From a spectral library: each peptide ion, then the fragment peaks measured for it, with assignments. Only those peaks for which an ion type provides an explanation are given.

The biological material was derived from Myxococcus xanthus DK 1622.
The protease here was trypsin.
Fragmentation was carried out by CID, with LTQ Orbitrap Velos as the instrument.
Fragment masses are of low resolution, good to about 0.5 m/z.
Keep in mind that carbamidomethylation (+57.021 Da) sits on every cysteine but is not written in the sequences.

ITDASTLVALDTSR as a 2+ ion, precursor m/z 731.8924
"363.15","8" (y3)
"401.25","11" (b4)
"460.24","13" (y4-18 or a5)
"470.23","8" (b5-18)
"478.30","60" (y4)
"479.42","12" (y4 isotope)
"571.36","11" (b6-18)
"589.41","11" (b6)
"591.37","47" (y5)
"644.37","8" (y6-18)
"662.41","100" (y6)
"663.54","30" (y6 isotope)
"684.36","31" (b7-18)
"685.37","9" (b7-18 isotope)
"702.43","28" (b7)
"703.44","12" (b7 isotope)
"722.81","10" (p-18^2+)
"761.51","81" (y7)
"762.44","29" (y7 isotope)
"783.44","23" (b8-18)
"784.64","9" (b8-18 isotope)
"801.49","30" (b8)
"802.50","10" (b8 isotope)
"854.51","13" (b9-18)
"872.53","32" (b9)
"874.54","20" (y8)
"875.69","8" (y8 isotope)
"967.65","13" (b10-18)
"975.68","26" (y9)
"976.79","11" (y9 isotope)
"985.62","33" (b10)
"986.70","11" (b10 isotope)
"1062.71","28" (y10)
"1063.87","9" (y10 isotope)
"1100.67","7" (b11)
"1248.67","12" (y12)
"1249.77","8" (y12 isotope)
Match probability: 99%

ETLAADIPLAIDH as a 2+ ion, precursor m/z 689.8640
"326.13","11" (b3-18)
"384.33","5" (y3)
"397.17","13" (b4-18)
"455.20","5" (y4)
"468.21","19" (b5-18)
"486.26","11" (b5)
"583.24","31" (b6-18)
"601.28","11" (b6)
"602.42","4" (b6 isotope)
"665.42","100" (y6)
"666.29","7" (y6 isotope)
"696.40","8" (b7-18)
"714.38","11" (b7)
"778.48","20" (y7)
"893.49","63" (y8)
"894.53","5" (y8 isotope)
"964.51","38" (y9)
"965.64","4" (y9 isotope)
"1035.59","20" (y10)
Match probability: 99%

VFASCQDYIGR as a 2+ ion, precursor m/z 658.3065
"219.17","22" (a2)
"232.15","17" (y2)
"247.14","25" (b2)
"318.25","13" (b3)
"345.28","18" (y3)
"405.28","7" (b4)
"456.35","8" (y7^2+)
"508.37","19" (y4)
"509.35","6" (y4 isotope)
"526.48","13" (y9-18^2+)
"535.43","35" (y9^2+)
"565.21","14" (b5)
"609.06","26" (y10^2+)
"623.41","25" (y5)
"624.54","6" (y5 isotope)
"649.32","62" (p-18^2+)
"693.57","6" (b6)
"751.55","18" (y6)
"752.57","10" (y6 isotope)
"790.57","6" (b7-18)
"808.57","8" (b7)
"911.51","32" (y7)
"912.69","11" (y7 isotope)
"971.55","9" (b8)
"998.63","69" (y8)
"999.62","19" (y8 isotope)
"1052.62","8" (y9-17)
"1069.63","100" (y9)
"1070.62","38" (y9 isotope)
"1084.67","26" (b9)
"1085.68","12" (b9 isotope)
Match probability: 99%